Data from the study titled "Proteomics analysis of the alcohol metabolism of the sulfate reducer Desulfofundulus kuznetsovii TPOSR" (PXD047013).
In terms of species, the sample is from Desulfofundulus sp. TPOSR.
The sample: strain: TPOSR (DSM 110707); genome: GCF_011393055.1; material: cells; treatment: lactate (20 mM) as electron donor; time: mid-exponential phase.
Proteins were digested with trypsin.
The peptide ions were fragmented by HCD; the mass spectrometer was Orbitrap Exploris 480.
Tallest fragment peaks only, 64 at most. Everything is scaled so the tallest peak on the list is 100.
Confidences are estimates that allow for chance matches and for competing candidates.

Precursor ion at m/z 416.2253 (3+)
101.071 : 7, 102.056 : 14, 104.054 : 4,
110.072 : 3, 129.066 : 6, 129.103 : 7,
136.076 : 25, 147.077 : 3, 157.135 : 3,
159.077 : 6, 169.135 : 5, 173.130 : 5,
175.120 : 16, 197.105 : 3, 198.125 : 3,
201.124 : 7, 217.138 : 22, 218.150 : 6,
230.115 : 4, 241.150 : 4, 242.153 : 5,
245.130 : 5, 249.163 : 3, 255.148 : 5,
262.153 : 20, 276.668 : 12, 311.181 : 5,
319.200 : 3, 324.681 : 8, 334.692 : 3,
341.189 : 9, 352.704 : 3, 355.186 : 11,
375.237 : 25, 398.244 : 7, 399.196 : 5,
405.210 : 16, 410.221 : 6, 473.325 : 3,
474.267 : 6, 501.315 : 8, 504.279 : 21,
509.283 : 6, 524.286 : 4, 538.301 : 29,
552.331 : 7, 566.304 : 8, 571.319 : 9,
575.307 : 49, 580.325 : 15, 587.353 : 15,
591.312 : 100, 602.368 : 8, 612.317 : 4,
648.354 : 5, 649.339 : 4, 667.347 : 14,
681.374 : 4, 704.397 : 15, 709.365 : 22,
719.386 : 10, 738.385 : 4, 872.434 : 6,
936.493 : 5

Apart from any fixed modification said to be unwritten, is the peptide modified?
No modifications to list.

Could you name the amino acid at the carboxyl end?
Arginine, i.e. R.

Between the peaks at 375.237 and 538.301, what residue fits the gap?
Delta = 163.064; match: tyrosine (Y) (residue mass 163.063).

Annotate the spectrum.
175.120 (y1 +R), 262.153 (y2 +S), 375.237 (y3 +I), 538.301 (y4 +Y), 667.347 (y5 +E), 738.385 (y6 +A), 936.493 (y8 +PT), 575.307 (y10^2+ +GR), 311.181 (b3 +PGR), 509.283 (b5 +PT), 255.148 (b5^2+), 580.325 (b6 +A), 709.365 (b7 +E), 355.186 (b7^2+), 872.434 (b8 +Y), 245.130 (y2-NH3), 649.339 (y5-H2O), 566.304 (y10-H2O^2+), 552.331 (a6), 681.374 (a7), 410.221 (prec-H2O^3+), 173.130 (internal IS-CO), 201.124 (internal IS), 102.056 (immonium E), 136.076 (immonium Y)

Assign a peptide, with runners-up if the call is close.
PGRPTAEYISR, 0.99

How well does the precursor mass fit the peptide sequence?
The computed m/z is 416.2228; the error is therefore +6.0 ppm.

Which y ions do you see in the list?
y1, y2, y3, y4, y5, y6, y8 and y10.

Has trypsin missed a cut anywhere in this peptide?
No site was missed.

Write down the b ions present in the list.
b3, b5, b6, b7 and b8.